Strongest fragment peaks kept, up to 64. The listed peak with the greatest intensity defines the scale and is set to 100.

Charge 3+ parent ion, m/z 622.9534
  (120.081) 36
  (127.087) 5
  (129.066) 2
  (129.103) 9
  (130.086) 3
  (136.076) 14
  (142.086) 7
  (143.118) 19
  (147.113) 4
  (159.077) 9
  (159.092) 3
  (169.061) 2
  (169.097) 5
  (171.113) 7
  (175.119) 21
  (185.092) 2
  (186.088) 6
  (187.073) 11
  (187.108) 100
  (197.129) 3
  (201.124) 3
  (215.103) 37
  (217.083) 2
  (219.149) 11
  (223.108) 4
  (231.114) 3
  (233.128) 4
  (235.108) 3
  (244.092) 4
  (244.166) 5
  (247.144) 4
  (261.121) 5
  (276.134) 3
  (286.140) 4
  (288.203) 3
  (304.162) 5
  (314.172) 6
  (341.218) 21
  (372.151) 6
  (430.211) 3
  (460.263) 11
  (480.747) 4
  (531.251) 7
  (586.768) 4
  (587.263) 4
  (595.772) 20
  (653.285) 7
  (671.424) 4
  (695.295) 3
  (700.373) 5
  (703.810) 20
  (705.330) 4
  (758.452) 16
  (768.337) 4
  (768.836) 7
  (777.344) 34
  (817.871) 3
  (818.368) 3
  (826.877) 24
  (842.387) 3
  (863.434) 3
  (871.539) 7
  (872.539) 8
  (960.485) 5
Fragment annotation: 120.081 -> imm. F, 175.119 -> y1, 187.108 -> a2, 215.103 -> b2, 217.083 -> internal-TD, 219.149 -> internal-VF-CO, 247.144 -> internal-VF, 304.162 -> y2, 314.172 -> b3, 430.211 -> y6^2, 460.263 -> y3, 531.251 -> y8^2, 586.768 -> y9-H2O^2, 587.263 -> y9-NH3^2, 595.772 -> y9^2, 653.285 -> y10^2, 695.295 -> b12-H2O^2, 703.810 -> y11^2, 705.330 -> y5-NH3, 768.337 -> y12-H2O^2, 768.836 -> y12-NH3^2, 777.344 -> y12^2, 817.871 -> y13-H2O^2, 818.368 -> y13-NH3^2, 826.877 -> y13^2, 842.387 -> y6-NH3
Top candidate: DVVFTDEMAHFDRER
Conf.: 0.99
Close rivals: none
Monoisotopic mass: 1865.8366 Da; Precursor error: +0.9 ppm; Explained intensity: 62%; Cleavages seen: 10 of 14; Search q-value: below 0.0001; Cleavage: one end was not made by the enzyme; Order taken from the database: D1-V2, M8-A9, H10-D12

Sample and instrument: Sample from Mus musculus. Sample details: material: kidney mitochondrial membranes; genotype: wild type; health: healthy; time: age 4-5 weeks. Digested with trypsin. Acquisition details: instrument Q Exactive HF, fragmentation HCD.